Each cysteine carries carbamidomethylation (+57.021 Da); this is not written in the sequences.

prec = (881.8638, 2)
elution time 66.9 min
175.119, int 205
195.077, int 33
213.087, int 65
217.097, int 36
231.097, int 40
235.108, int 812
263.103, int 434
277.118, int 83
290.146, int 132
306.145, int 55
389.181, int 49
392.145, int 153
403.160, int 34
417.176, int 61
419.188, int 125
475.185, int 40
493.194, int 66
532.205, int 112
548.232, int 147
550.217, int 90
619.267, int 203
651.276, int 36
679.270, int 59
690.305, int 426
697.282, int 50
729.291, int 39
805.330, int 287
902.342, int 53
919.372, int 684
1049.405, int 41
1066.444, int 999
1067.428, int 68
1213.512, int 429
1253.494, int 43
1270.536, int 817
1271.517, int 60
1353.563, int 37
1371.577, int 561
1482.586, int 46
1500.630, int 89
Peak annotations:
  175.12 y1
  290.15 y2
  419.19 y3
  548.23 y4
  619.27 y5
  690.31 y6
  805.33 y7
  919.37 y8
  1066.44 y9
  1213.51 y10
  1270.54 y11
  1371.58 y12
  1500.63 y13
  263.10 b2
  392.15 b3
  493.19 b4
  550.22 b5
  697.28 b6
  902.34 y8-NH3
  1353.56 y12-H2O
  475.19 b4-H2O
  532.21 b5-H2O
  679.27 b6-H2O
  235.11 a2
  213.09 ET-H2O internal
  231.10 ET internal
  277.12 FE internal
  306.15 TGF internal
Assignment: DFETGFFNDAAEEDR
Reliability: 99%
Mods: none | Formula: C76H103N19O30 | Theoretical neutral mass: 1761.7118 Da | Bonds covered: 13 of 14 | Residues the ladder does not order: D1-F2

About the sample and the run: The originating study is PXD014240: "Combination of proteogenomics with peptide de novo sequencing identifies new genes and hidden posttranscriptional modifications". Derived from Sordaria macrospora. Sample conditions: strain: R19027 (wild type); genotype: wild type; genome: PRJNA391581; material: mycelium; time: 7 days; medium: BMM liquid medium; method: trypsin digestion, pH 8. Digest: trypsin.